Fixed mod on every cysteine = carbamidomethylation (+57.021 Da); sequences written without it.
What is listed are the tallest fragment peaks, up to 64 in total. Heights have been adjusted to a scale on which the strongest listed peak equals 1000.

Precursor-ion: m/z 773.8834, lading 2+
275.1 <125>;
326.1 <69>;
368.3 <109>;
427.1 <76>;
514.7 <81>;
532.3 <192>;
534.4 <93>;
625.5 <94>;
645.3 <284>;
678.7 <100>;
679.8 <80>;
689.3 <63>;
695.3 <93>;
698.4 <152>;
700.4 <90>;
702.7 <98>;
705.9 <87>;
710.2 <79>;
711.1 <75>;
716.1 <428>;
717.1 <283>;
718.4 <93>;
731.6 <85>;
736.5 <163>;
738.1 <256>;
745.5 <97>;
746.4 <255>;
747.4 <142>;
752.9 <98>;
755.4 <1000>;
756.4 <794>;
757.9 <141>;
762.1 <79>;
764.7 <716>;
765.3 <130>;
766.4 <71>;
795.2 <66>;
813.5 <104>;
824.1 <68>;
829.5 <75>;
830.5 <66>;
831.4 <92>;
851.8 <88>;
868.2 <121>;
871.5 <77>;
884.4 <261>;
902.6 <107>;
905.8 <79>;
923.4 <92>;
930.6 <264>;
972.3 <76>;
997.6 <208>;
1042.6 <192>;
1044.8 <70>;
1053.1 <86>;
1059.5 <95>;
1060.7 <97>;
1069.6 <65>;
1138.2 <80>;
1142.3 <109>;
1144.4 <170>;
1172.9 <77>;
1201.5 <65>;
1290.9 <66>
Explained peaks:
275.1	y2+
532.3	y4+
645.3	y5+
698.4	y6-H2O+
700.4	b7-H2O+ or y13-H2O++
716.1	y6+
718.4	b7+
764.7	precursor-H2O++
829.5	y7+
831.4	b8+
884.4	b9-H2O+
902.6	b9+
930.6	y8+
997.6	b10-H2O+
1042.6	y9-NH3+
1059.5	y9+
1144.4	b11+
Top candidate: EASAEETLAIEQQK
Conf.: confident
Modified residues: none
Calculated monoisotopic mass: 1545.7522 Da
Mass error: +0.0 ppm
Backbone bonds with an ion: 8 of 13
Source protein: Uncharacterized protein (KP509_34G055000, A0A8T2QK62)
Location: 6456-6469
Taxon: Ceratopteris richardii
Precursor neutral mass: 1545.752 Da

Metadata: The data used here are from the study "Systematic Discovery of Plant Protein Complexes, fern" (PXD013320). Sample from Ceratopteris richardii. enzyme=trypsin. The measurements were made on Orbitrap Fusion. Fragment masses are of low resolution, good to about 0.5 m/z.